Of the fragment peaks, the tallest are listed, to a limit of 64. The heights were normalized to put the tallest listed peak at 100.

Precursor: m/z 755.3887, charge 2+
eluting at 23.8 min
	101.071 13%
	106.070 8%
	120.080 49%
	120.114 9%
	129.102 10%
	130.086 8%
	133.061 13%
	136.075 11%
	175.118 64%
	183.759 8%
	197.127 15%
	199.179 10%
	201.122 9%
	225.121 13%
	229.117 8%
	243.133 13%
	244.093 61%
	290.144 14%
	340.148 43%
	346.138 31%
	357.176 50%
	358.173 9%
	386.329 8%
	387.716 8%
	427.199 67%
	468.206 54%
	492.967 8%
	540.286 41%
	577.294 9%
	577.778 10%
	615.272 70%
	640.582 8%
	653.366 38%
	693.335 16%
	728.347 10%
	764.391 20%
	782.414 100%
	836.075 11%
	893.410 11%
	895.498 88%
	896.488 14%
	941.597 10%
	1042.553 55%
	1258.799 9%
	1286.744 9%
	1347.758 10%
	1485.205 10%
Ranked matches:
  [-17.0265]-QIDQFLELIHDR [near certain, 99%]
Molecular formula: C68H104N18O21 | Calculated monoisotopic mass: 1508.7623 Da | Precursor neutral mass: 1508.763 Da | Order not shown by the fragments: Q1-I2
Peak assignments:
	101.071 13% = Q immonium
	106.070 8% = n/a
	120.080 49% = F immonium
	120.114 9% = n/a
	129.102 10% = n/a
	130.086 8% = n/a
	133.061 13% = n/a
	136.075 11% = n/a
	175.118 64% = y1+
	183.759 8% = n/a
	197.127 15% = a2+
	199.179 10% = n/a
	201.122 9% = ID-CO internal
	225.121 13% = b2+
	229.117 8% = ID internal
	243.133 13% = LE internal
	244.093 61% = DQ internal
	290.144 14% = y2+
	340.148 43% = b3+
	346.138 31% = n/a
	357.176 50% = IDQ internal
	358.173 9% = n/a
	386.329 8% = n/a
	387.716 8% = n/a
	427.199 67% = y3+
	468.206 54% = b4+
	492.967 8% = n/a
	540.286 41% = y4+
	577.294 9% = y9-NH3++
	577.778 10% = n/a
	615.272 70% = b5+
	640.582 8% = n/a
	653.366 38% = y5+
	693.335 16% = n/a
	728.347 10% = b6+
	764.391 20% = y6-H2O+
	782.414 100% = y6+
	836.075 11% = n/a
	893.410 11% = n/a
	895.498 88% = y7+
	896.488 14% = n/a
	941.597 10% = n/a
	1042.553 55% = y8+
	1258.799 9% = n/a
	1286.744 9% = n/a
	1347.758 10% = n/a
	1485.205 10% = n/a

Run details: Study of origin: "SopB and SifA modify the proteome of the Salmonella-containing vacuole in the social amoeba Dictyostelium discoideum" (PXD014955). Species listed for the study: Dictyostelium discoideum and Salmonella enterica subsp. enterica serovar Typhimurium str. 14028S. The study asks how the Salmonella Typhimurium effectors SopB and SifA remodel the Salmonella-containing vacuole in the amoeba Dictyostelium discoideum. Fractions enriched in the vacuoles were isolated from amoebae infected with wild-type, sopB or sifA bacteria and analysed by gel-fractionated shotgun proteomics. Proteins were subjected to digestion with trypsin. MS instrument: Q Exactive | fragmentation: HCD.